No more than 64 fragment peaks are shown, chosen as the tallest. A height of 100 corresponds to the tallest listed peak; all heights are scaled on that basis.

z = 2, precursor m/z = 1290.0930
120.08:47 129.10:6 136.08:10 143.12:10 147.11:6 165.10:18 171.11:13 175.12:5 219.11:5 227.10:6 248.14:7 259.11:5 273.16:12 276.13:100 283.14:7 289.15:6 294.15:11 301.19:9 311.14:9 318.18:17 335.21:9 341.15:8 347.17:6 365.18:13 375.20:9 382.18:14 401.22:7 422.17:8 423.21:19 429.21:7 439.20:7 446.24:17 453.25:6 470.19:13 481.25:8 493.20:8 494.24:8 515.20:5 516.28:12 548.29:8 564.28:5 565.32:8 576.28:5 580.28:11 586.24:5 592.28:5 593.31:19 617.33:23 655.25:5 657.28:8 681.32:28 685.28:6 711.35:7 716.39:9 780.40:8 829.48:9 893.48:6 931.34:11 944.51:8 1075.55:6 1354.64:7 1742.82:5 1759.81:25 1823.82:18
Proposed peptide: AVFQFYPENESQMDLVTSQAM[+15.9949]K (almost certain, 99%)
Chemical formula: C113H171N27O38S2
Calculated mass: 2578.1720 Da
Mass error: -0.2 ppm
Matched intensity: 58%
Cleavages seen: 13 of 21
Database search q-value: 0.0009
Source protein: 18S rRNA (guanine-N(7))-methyltransferase (LOC118275219, A0A2H1W1V4)
Location: 156-177
Protein's organism: Spodoptera frugiperda
Neutral mass: 2578.171 Da
Ion assignments: 120.08: imm F, 129.10: y1-H2O, 136.08: imm Y, 143.12: a2, 147.11: y1, 171.11: b2, 294.15: y2, 301.19: y3-CH4SO, 318.18: b3, 341.15: PEN internal, 347.17: y3-H2O, 365.18: y3, 375.20: VFQ internal, 423.21: FQF internal, 429.21: b4-NH3, 439.20: QFY internal, 446.24: b4, 470.19: PENE internal, 516.28: y5-CH4SO, 565.32: a5, 576.28: b5-NH3, 580.28: y5, 593.31: b5, 617.33: y6-CH4SO, 681.32: y6, 685.28: PENESQ internal, 716.39: y7-CH4SO, 780.40: y7, 829.48: y8-CH4SO, 893.48: y8, 944.51: y9-CH4SO, 1075.55: y10-CH4SO, 1354.64: y12, 1759.81: y16-CH4SO, 1823.82: y16

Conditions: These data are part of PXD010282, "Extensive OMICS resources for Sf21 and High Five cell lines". Species in the dataset: Spodoptera frugiperda and Trichoplusia ni. The proteins had been digested by trypsin. These are deconvoluted peaks, so an ion of higher charge, the precursor included, can appear at its 1+ m/z.